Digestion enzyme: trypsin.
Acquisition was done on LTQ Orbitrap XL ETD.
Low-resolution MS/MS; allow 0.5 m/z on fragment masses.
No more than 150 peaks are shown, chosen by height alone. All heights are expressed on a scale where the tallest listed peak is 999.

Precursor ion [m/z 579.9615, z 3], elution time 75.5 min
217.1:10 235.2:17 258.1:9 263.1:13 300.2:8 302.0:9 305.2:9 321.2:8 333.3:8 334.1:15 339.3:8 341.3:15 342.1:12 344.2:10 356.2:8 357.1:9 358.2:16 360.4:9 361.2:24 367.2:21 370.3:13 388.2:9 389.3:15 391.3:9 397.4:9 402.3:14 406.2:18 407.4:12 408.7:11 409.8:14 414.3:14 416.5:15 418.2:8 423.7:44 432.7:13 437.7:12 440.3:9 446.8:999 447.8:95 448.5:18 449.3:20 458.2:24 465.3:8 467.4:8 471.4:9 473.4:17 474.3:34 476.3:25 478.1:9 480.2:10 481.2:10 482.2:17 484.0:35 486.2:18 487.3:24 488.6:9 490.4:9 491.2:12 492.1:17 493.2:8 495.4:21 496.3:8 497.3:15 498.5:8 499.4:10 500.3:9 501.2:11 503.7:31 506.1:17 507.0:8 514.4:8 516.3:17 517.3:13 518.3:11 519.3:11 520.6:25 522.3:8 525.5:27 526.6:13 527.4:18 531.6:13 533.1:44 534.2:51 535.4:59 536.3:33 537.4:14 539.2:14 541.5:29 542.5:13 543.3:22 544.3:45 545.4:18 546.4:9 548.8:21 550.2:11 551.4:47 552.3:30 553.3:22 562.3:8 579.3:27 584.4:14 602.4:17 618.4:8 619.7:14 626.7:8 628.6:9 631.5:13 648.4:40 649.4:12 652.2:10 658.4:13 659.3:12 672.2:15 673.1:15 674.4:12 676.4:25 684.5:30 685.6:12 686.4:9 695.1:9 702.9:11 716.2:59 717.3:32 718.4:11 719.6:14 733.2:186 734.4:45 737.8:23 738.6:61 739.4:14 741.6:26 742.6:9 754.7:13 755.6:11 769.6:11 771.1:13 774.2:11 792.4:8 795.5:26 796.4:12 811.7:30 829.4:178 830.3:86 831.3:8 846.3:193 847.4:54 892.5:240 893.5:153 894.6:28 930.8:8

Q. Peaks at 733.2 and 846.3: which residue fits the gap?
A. gap=113.1; residue=leucine or isoleucine (L/I); residue mass=113.1

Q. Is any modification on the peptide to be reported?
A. No, none.

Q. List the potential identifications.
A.
1. DFADNLGIPFLETSAK, 99%

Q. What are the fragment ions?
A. y6 at 648.4, y7 +F at 795.5, y8 +P at 892.5, y8++ at 446.8, y14++ at 738.6, b6 at 676.4, b7 +G at 733.2, b8 +I at 846.3, b8++ at 423.7, b8-NH3 at 829.4, y6 13C at 649.4, b7 13C at 734.4, y7 13C at 796.4, b8-NH3 13C at 830.3, b8 13C at 847.4, y8 13C at 893.5